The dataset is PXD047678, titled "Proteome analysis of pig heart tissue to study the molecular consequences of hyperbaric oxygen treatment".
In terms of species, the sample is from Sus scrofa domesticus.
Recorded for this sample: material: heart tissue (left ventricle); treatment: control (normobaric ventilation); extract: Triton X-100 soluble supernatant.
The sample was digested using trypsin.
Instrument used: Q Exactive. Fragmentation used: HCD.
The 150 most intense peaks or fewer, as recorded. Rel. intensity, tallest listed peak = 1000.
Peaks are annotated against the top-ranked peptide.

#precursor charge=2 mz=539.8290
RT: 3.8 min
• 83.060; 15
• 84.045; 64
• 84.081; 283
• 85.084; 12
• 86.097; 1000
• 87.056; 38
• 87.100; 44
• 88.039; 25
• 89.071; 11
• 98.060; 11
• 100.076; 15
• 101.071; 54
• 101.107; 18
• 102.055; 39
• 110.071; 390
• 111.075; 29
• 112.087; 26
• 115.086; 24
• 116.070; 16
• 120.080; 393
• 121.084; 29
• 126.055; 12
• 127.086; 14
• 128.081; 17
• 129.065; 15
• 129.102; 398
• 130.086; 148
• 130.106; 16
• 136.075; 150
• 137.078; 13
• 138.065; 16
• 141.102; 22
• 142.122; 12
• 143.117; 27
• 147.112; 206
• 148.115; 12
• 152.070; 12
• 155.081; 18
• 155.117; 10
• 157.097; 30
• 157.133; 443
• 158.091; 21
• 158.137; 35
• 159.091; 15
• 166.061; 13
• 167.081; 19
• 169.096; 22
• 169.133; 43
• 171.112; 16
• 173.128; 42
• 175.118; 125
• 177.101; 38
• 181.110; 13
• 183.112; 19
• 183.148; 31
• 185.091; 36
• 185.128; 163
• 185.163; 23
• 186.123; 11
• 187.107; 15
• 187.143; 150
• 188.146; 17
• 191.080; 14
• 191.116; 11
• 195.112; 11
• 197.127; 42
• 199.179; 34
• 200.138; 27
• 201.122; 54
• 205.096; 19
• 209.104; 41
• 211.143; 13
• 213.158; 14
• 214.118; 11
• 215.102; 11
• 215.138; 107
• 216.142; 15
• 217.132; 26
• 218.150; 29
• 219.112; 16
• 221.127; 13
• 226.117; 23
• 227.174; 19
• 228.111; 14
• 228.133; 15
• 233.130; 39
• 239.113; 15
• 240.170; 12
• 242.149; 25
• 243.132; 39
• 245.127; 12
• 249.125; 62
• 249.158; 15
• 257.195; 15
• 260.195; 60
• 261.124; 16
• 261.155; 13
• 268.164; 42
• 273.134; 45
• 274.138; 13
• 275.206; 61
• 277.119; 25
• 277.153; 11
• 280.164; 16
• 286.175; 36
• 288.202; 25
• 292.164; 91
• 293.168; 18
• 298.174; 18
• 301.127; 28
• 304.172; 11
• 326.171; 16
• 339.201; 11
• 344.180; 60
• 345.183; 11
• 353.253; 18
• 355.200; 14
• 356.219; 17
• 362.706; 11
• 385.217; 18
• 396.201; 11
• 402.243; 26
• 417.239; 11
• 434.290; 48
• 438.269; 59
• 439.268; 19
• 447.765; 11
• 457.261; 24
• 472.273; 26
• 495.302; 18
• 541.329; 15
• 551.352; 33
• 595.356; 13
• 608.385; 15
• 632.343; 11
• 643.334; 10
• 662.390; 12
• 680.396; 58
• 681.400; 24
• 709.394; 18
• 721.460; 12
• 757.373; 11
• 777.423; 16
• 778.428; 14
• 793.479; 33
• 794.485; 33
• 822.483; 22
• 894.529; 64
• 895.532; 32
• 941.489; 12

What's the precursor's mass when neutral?
Evaluating 2 × (m/z − 1.00728) gives 1077.643 Da.

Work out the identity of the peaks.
[(84.045, "immonium E-H2O"), (84.081, "immonium K-NH3"), (85.084, "immonium K-NH3 isotope"), (86.097, "immonium L/I"), (87.100, "immonium L/I isotope"), (101.107, "immonium K"), (102.055, "immonium E"), (129.102, "y1-H2O"), (130.086, "y1-NH3"), (130.106, "y1-H2O isotope"), (136.075, "immonium Y"), (137.078, "immonium Y isotope"), (147.112, "y1"), (148.115, "y1 isotope"), (157.133, "a2"), (158.137, "a2 isotope"), (185.128, "b2"), (257.195, "y2-H2O"), (268.164, "b3-H2O"), (275.206, "y2"), (286.175, "b3"), (326.171, "internal-TLE-H2O"), (344.180, "internal-TLE"), (345.183, "internal-TLE isotope"), (356.219, "internal-LEI"), (438.269, "y3"), (439.268, "y3 isotope"), (447.765, "y7++"), (457.261, "internal-LTLE"), (495.302, "y8-H2O++"), (551.352, "y4"), (662.390, "y5-H2O"), (680.396, "y5"), (681.400, "y5 isotope"), (793.479, "y6"), (794.485, "y6 isotope"), (894.529, "y7"), (895.532, "y7 isotope")]

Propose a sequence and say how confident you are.
* ALTLEIYKK - 99%

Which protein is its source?
Creatine kinase M-type (CKM, Q5XLD3), residues 33 to 41.

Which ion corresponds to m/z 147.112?
It is y1 at m/z 147.112: the last residue (K), charge 1+.

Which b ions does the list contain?
b2 and b3.